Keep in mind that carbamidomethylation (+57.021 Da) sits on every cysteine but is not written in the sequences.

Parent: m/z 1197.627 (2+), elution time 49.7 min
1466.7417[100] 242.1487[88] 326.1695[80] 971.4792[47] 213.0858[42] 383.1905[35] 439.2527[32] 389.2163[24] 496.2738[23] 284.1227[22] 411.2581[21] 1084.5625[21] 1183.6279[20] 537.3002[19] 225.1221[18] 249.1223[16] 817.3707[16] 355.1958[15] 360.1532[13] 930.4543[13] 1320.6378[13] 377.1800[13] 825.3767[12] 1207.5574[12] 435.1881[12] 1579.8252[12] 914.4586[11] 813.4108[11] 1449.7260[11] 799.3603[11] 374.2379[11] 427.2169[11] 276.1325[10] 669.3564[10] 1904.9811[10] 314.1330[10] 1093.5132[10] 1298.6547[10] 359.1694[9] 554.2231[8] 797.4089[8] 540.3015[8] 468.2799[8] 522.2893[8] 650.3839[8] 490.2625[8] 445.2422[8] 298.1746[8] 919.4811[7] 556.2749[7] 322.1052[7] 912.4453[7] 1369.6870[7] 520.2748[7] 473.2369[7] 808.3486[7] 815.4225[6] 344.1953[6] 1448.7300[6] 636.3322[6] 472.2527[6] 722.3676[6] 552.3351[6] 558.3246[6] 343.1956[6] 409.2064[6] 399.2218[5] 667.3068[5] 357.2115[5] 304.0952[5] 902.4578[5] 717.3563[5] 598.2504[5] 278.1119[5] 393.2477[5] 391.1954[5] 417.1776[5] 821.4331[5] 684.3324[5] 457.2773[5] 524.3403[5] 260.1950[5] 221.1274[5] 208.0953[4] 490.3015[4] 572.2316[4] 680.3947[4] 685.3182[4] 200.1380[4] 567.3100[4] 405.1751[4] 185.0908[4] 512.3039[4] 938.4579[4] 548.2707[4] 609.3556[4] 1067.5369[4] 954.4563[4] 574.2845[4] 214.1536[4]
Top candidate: IQFTPDLLPADVIGTM[+31.9898]IYNIK (0.90)
Modifications: dioxidation on M16
Monoisotopic mass: 2393.2552 Da
Matched intensity: 71%
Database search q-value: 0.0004
Source protein: ATPase associated with various cellular activities, AAA_3 (Fjoh_0715, A5FM23)
Protein positions: 83-103
Organism: Flavobacterium johnsoniae
Order not fixed by the main ion series: I1-Q2, P5-L7, I20-K21
Fragment assignments: y2+ 260.1950, y3+ 374.2379, y4+ 537.3002, y5+ 650.3839, y6+ 813.4108, y7+ 914.4586, y8+ 971.4792, y9+ 1084.5625, y10+ 1183.6279, y11+ 1298.6547, y12+ 1369.6870, y13+ 1466.7417, y14+ 1579.8252, y17+ 1904.9811, b2+ 242.1487, b3+ 389.2163, b4+ 490.2625, b7+ 815.4225, y3-NH3+ 357.2115, y4-NH3+ 520.2748, y8-NH3+ 954.4563, y9-NH3+ 1067.5369, y13-H2O+ 1448.7300, y13-NH3+ 1449.7260, b2-NH3+ 225.1221, b4-H2O+ 472.2527, b4-NH3+ 473.2369, b6-H2O+ 684.3324, b6-NH3+ 685.3182, b7-H2O+ 797.4089, a2+ 214.1536, internal PD-CO 185.0908, internal PD 213.0858, internal FT-CO 221.1274, internal FT 249.1223, internal QF 276.1325, internal YN 278.1119, internal PAD 284.1227, internal GTM[+31.9898]-H2O 304.0952, internal TPD 314.1330, internal GTM[+31.9898] 322.1052, internal PDL 326.1695, internal QFT-H2O 359.1694, internal QFT 377.1800, internal PADV 383.1905, internal IYN 391.1954, internal ADVI 399.2218, internal TPDL 427.2169, internal IGTM[+31.9898] 435.1881, internal PDLL 439.2527, internal PADVI 496.2738, internal M[+31.9898]IYN 554.2231

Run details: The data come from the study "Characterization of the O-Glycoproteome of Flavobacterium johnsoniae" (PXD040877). organism=Flavobacterium johnsoniae UW101. Conditions of this sample: strain: UW101; material: soluble fraction; extract: SDS-PAGE gel bands, trypsin digest. For digestion, trypsin was used. Source instrument: Orbitrap Fusion Lumos.